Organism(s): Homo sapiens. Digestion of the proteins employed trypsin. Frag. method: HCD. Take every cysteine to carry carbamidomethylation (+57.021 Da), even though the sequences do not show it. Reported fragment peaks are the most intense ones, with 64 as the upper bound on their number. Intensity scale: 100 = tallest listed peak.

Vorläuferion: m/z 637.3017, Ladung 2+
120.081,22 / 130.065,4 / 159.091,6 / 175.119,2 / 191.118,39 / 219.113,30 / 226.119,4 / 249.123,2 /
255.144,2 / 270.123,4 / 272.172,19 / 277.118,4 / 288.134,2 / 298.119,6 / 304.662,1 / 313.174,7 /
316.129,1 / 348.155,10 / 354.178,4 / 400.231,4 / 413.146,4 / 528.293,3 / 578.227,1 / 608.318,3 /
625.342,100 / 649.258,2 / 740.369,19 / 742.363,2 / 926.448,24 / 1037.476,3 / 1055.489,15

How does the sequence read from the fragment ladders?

The precursor is at m/z 637.3017, its charge is 2+, and its neutral mass is 1272.589 Da.

y series (read from the C-terminus; start 19.018, water plus a proton):
y1 175.119: +156.101 = R
y2 272.172: +97.053 = P
y3 400.231: +128.059 = Q
y4 528.293: +128.062 = Q
y5 625.342: +97.049 = P
y6 740.369: +115.027 = D
y7 926.448: +186.079 = W
y8 1055.489: +129.041 = maybe E
Step from the final y ion to the whole peptide (MH+): 218.11 = possibly A + F

b series | from N-terminus | start H+ (1.007):
b2 219.113: +218.106 = possibly A + F
b3 348.155: +129.042 = maybe E
b5 649.258: +301.103 = possibly D + W

Together the steps give <gap 218.106><gap 129.042>WDPQQPR, with each open stretch written as its mass.

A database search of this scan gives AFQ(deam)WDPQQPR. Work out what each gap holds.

AF accounts for the 218.106 gap (calc. 218.106).
Q(deam) accounts for the 129.042 gap (calc. 129.043).
Calculated mass 1272.589 Da; observed 1272.589 Da.

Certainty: 99%
Fragment annotation:
120.081: Imm-F
159.091: Imm-W
175.119: y1
191.118: a2
219.113: b2
226.119: int PQ
249.123: int FQ(deam)-CO
255.144: y2-NH3
272.172: y2
277.118: int FQ(deam)
288.134: int Q(deam)W-CO
304.662: y5-NH3++
313.174: y5++
316.129: int Q(deam)W
348.155: b3
354.178: int PQQ
400.231: y3
528.293: y4
578.227: int FQ(deam)WD
608.318: y5-NH3
625.342: y5
649.258: b5
740.369: y6
926.448: y7
1037.476: y8-H2O
1055.489: y8